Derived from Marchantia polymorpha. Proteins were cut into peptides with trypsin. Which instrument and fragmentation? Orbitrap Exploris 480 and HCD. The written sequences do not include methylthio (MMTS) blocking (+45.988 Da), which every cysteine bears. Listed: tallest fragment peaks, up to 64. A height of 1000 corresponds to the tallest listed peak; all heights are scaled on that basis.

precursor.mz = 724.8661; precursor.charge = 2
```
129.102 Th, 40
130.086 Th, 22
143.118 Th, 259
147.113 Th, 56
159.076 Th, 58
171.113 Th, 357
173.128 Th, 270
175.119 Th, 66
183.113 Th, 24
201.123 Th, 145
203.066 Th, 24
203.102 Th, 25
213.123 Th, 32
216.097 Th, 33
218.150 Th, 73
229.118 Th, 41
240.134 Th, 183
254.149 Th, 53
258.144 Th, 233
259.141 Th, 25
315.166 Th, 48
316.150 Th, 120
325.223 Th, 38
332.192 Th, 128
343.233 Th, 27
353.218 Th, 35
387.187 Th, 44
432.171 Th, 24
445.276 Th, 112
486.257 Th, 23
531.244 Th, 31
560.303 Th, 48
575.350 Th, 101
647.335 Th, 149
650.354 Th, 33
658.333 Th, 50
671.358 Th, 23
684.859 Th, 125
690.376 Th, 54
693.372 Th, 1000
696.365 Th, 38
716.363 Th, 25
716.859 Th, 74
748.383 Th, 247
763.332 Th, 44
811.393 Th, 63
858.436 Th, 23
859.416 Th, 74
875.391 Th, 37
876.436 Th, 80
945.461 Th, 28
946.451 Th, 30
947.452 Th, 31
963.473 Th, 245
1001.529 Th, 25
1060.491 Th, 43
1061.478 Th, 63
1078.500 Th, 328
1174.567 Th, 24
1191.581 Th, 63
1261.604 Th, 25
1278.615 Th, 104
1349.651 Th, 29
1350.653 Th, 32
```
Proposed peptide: VASLDSQTSDLNAK, near certain, 99%
PTMs: none | Protein match: C2 domain-containing protein (AXG93_879s1070, A0A176WS12) | Location: 373-386 | Taxon: Marchantia polymorpha
Peak assignments: 147.113 y1, 218.150 y2, 332.192 y3, 445.276 y4, 560.303 y5, 647.335 y6, 748.383 y7, 876.436 y8, 963.473 y9, 1078.500 y10, 1191.581 y11, 1278.615 y12, 1349.651 y13, 171.113 b2, 258.144 b3, 486.257 b5, 129.102 y1-H2O, 130.086 y1-NH3, 201.123 y2-NH3, 315.166 y3-NH3, 858.436 y8-H2O, 859.416 y8-NH3, 945.461 y9-H2O, 946.451 y9-NH3, 1060.491 y10-H2O, 1061.478 y10-NH3, 531.244 y10-NH3²⁺, 1174.567 y11-NH3, 240.134 b3-H2O, 353.218 b4-H2O, 143.118 a2, 159.076 internal AS, 203.066 internal DS, 216.097 internal SQ, 229.118 internal LD, 316.150 internal SLD, 387.187 internal ASLD, 432.171 internal DSQT, 947.452 y9-NH3+i, 1350.653 y13+i